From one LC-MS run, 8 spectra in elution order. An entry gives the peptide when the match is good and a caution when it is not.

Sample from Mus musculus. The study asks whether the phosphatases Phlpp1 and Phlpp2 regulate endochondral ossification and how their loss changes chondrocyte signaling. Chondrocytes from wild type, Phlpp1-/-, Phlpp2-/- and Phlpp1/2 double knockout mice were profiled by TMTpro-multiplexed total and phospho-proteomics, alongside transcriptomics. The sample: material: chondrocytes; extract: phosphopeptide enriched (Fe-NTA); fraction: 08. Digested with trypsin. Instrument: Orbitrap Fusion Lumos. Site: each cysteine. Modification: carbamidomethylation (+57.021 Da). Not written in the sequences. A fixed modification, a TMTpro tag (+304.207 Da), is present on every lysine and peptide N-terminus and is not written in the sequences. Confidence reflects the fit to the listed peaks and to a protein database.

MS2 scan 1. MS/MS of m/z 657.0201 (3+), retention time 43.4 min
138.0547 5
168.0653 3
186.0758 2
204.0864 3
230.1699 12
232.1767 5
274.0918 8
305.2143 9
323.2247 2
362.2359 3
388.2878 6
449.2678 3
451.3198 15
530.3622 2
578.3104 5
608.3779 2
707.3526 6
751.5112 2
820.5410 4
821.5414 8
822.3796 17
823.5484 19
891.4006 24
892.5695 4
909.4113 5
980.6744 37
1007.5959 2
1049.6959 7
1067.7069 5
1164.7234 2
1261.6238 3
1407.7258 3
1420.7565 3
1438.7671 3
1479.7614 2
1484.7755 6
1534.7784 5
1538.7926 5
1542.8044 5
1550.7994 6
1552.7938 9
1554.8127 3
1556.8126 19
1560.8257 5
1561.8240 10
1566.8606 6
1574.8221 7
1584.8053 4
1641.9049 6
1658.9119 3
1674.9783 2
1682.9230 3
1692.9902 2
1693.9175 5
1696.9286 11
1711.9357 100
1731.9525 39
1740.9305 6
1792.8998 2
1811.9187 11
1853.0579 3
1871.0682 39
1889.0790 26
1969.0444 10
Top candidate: unknown

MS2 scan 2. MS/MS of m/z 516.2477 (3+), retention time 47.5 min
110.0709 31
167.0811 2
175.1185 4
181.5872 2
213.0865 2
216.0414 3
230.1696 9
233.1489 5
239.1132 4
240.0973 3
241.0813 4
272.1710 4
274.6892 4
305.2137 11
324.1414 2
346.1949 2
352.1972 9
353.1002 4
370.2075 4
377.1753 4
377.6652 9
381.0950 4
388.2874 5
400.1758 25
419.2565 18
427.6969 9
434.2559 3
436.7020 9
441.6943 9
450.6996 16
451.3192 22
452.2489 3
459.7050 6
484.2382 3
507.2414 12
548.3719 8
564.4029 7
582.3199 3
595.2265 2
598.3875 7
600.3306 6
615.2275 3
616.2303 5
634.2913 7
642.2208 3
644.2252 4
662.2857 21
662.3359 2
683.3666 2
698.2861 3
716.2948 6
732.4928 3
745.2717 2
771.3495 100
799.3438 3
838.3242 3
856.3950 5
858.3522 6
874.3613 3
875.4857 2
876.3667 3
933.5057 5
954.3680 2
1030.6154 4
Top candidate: no reliable match

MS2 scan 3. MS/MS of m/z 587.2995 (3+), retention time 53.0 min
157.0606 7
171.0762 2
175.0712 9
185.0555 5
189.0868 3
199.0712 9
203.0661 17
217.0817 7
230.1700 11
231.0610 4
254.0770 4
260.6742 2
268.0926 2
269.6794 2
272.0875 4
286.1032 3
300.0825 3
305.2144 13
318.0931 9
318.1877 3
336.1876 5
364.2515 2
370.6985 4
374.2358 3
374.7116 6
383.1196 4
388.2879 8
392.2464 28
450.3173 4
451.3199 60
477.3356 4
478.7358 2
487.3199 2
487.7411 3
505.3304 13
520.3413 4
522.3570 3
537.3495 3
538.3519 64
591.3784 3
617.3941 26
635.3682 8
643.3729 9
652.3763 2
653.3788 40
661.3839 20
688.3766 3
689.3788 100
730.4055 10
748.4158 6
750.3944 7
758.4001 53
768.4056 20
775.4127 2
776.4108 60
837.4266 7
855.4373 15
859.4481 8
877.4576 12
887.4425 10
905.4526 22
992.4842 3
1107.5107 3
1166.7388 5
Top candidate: GLDGESDEDSK (0.30) or GLDGESEDDSK (0.25)
The order of two neighbouring residues is in doubt.
Annotated peaks (top candidate):
157.0606 7 ?
171.0762 2 ?
175.0712 9 ?
185.0555 5 ?
189.0868 3 ?
199.0712 9 ?
203.0661 17 ?
217.0817 7 ?
230.1700 11 ?
231.0610 4 ?
254.0770 4 ?
260.6742 2 y2-18(2+)
268.0926 2 ?
269.6794 2 y2(2+)
272.0875 4 ?
286.1032 3 ?
300.0825 3 ?
305.2144 13 whole tag
318.0931 9 ?
318.1877 3 y3-18(2+)
336.1876 5 ?
364.2515 2 ?
370.6985 4 ?
374.2358 3 ?
374.7116 6 ?
383.1196 4 ?
388.2879 8 ?
392.2464 28 ?
450.3173 4 ?
451.3199 60 y1
477.3356 4 ?
478.7358 2 ?
487.3199 2 ?
487.7411 3 ?
505.3304 13 ?
520.3413 4 y2-18
522.3570 3 ?
537.3495 3 ?
538.3519 64 y2
591.3784 3 ?
617.3941 26 ?
635.3682 8 y3-18
643.3729 9 ?
652.3763 2 ?
653.3788 40 y3
661.3839 20 ?
688.3766 3 ?
689.3788 100 ?
730.4055 10 ?
748.4158 6 a5
750.3944 7 ?
758.4001 53 b5-18
768.4056 20 ?
775.4127 2 ?
776.4108 60 b5
837.4266 7 ?
855.4373 15 ?
859.4481 8 ?
877.4576 12 ?
887.4425 10 ?
905.4526 22 ?
992.4842 3 ?
1107.5107 3 b8
1166.7388 5 ?

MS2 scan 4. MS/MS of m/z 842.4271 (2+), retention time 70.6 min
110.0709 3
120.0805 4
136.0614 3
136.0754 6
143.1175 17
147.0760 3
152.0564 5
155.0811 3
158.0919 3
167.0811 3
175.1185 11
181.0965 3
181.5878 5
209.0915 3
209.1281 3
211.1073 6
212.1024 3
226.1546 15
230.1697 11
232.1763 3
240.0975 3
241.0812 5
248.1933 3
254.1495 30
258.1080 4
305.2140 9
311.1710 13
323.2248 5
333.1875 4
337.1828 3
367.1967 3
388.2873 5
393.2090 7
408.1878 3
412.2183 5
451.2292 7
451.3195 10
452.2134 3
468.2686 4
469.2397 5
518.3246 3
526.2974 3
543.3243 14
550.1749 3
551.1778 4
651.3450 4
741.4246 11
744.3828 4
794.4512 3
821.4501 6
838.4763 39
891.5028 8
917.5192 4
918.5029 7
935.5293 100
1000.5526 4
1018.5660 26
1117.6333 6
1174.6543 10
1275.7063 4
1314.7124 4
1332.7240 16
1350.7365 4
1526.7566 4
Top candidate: none found

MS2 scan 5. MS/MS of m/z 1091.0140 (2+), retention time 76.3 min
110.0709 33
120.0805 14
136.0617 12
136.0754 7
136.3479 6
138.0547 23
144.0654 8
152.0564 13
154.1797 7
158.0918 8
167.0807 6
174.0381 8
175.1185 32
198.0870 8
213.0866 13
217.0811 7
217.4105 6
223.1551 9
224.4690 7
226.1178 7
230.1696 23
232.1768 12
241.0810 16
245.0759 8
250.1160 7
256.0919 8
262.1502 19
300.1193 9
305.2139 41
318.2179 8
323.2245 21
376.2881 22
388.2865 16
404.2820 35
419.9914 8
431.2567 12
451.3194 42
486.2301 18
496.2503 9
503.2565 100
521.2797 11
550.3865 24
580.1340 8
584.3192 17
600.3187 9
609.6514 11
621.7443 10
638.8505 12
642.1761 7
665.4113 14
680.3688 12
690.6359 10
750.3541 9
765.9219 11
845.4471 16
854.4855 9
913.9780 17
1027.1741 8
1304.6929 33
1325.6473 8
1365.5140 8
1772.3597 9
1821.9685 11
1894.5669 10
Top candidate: unassigned

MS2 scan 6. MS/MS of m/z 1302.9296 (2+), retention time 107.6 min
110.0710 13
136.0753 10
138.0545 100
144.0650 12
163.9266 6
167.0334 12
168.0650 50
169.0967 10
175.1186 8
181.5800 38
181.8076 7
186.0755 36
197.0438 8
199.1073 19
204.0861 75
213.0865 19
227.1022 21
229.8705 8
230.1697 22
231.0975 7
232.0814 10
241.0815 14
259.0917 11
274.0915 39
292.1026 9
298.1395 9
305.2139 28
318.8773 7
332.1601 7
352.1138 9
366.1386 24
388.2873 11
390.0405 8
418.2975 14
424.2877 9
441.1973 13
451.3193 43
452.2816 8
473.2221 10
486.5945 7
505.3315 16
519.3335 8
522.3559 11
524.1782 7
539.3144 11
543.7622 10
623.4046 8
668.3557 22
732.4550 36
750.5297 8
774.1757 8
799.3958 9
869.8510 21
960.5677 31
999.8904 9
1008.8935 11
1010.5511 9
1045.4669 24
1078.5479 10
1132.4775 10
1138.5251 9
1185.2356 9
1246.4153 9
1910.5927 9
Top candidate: not identified

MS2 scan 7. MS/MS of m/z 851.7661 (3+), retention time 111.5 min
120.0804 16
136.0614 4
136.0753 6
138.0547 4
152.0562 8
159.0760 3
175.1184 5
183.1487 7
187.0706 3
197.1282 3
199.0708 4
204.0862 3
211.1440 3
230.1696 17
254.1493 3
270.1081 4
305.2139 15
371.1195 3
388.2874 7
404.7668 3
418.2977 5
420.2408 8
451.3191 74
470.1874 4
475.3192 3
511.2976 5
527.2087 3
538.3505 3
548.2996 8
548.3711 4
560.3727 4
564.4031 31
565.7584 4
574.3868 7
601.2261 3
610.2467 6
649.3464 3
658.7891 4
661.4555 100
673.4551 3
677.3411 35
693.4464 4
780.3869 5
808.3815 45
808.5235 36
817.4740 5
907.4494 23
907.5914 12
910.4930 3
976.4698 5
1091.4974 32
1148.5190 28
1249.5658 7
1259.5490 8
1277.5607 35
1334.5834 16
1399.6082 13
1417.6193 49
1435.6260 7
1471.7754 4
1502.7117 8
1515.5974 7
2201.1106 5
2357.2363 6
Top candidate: DQEMVS(+79.97)DGEGTIVFPLK (0.99)
Calculated mass: 2552.2731 Da | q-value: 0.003 | Taxon: Mus musculus | Order not shown by the fragments: S6-I12
Annotated peaks:
120.0804 16 imm. F
136.0614 4 ?
136.0753 6 ?
138.0547 4 ?
152.0562 8 ?
159.0760 3 internal GT
175.1184 5 ?
183.1487 7 internal PL-28
187.0706 3 internal GE
197.1282 3 ?
199.0708 4 ?
204.0862 3 ?
211.1440 3 internal PL
230.1696 17 ?
254.1493 3 ?
270.1081 4 ?
305.2139 15 whole tag
371.1195 3 ?
388.2874 7 ?
404.7668 3 y4(2+)
418.2977 5 ?
420.2408 8 b1
451.3191 74 y1
470.1874 4 ?
475.3192 3 ?
511.2976 5 ?
527.2087 3 ?
538.3505 3 ?
548.2996 8 b2
548.3711 4 ?
560.3727 4 ?
564.4031 31 y2
565.7584 4 ?
574.3868 7 ?
601.2261 3 ?
610.2467 6 ?
649.3464 3 a3
658.7891 4 ?
661.4555 100 y3
673.4551 3 ?
677.3411 35 b3
693.4464 4 ?
780.3869 5 a4
808.3815 45 b4
808.5235 36 y4
817.4740 5 ?
907.4494 23 b5
907.5914 12 y5
910.4930 3 ?
976.4698 5 b6-98
1091.4974 32 b7-98
1148.5190 28 b8-98
1249.5658 7 ?
1259.5490 8 ?
1277.5607 35 b9-98
1334.5834 16 b10-98
1399.6082 13 ?
1417.6193 49 ?
1435.6260 7 b11-98
1471.7754 4 ?
1502.7117 8 ?
1515.5974 7 b11-18
2201.1106 5 ?
2357.2363 6 ?

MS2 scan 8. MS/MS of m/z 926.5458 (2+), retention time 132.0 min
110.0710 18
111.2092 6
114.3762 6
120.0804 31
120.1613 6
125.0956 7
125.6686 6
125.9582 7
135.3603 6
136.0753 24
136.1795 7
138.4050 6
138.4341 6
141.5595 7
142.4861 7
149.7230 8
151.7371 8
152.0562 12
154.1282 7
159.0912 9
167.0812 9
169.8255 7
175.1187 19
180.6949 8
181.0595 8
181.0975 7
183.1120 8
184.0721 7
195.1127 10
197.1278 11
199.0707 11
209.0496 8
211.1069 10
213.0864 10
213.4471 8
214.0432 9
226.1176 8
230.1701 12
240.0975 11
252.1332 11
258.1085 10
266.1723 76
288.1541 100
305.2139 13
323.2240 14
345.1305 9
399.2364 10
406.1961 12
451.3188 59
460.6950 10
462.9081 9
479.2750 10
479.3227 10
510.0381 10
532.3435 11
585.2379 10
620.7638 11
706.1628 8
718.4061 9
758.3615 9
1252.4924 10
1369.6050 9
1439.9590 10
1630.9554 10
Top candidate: no reliable match